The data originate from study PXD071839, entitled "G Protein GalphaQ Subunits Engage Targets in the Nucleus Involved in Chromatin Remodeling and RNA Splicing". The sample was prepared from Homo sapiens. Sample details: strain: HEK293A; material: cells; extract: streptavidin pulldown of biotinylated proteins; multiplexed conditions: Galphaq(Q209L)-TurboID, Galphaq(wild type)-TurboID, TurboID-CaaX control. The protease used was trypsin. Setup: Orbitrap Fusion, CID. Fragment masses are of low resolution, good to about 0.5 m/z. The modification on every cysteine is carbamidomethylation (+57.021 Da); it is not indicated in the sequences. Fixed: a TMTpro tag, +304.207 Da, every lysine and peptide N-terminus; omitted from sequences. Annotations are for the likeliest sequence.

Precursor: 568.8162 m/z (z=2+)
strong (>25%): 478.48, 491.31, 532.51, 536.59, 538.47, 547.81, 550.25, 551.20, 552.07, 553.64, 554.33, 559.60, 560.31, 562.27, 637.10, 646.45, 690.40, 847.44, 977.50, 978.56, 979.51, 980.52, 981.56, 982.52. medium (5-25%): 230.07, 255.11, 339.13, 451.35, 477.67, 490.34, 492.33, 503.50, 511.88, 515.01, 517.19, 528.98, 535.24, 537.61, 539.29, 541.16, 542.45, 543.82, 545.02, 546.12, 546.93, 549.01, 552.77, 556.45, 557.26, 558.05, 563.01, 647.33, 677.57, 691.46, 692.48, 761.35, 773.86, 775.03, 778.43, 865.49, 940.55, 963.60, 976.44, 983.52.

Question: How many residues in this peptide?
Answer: 8 residues.

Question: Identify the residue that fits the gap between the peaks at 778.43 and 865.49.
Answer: Observed 87.06, residue mass 87.03, matched to serine (S).

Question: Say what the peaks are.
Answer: 646.45: y6 | 761.35: y7 +D | 491.31: b2 +AD | 778.43: b5 +SLS | 865.49: b6 +S | 847.44: b6-H2O | 550.25: a3 | 492.33: b2 isotope | 647.33: y6 isotope

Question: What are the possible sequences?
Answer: ADSLSSPR
Est. probability: 99%